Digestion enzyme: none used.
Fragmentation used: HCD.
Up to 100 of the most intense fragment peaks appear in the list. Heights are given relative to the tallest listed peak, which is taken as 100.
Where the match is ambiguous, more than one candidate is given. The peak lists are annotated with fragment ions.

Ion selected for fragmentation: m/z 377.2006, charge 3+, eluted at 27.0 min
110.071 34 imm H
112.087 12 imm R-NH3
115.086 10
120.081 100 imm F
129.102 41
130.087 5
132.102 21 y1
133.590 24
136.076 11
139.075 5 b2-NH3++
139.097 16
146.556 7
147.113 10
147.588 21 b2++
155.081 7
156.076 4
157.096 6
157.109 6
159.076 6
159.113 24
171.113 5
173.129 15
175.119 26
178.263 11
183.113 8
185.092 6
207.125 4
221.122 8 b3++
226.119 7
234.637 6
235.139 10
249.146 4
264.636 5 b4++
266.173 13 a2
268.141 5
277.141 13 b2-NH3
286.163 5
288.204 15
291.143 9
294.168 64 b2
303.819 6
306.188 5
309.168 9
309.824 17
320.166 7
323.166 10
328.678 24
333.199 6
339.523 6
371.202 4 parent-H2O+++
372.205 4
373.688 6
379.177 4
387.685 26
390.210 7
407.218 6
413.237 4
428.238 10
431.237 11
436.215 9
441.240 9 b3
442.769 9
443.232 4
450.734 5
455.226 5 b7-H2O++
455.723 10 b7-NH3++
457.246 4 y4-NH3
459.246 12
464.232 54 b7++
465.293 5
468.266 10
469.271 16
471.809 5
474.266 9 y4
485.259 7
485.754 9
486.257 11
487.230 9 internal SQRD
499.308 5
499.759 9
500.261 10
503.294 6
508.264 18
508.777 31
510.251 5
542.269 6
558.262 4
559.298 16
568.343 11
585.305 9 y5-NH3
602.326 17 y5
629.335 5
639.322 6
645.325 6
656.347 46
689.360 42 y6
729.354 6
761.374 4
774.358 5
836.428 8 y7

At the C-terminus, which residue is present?
L/I = leucine or isoleucine.

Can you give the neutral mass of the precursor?
Applying (m/z − 1.00728) × 3 yields 1128.580 Da.

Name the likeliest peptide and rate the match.
  RHFSQRDAL (prob. 0.99)

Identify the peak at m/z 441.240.
m/z 441.240 corresponds to b3, i.e. the first 3 residues (RHF), charge 1+.

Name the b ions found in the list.
b2, b3, b4 and b7.

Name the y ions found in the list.
y1, y4, y5, y6 and y7.

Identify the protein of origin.
Transmembrane protein 131-like (TMEM131L, A2VDJ0), residues 320 to 328.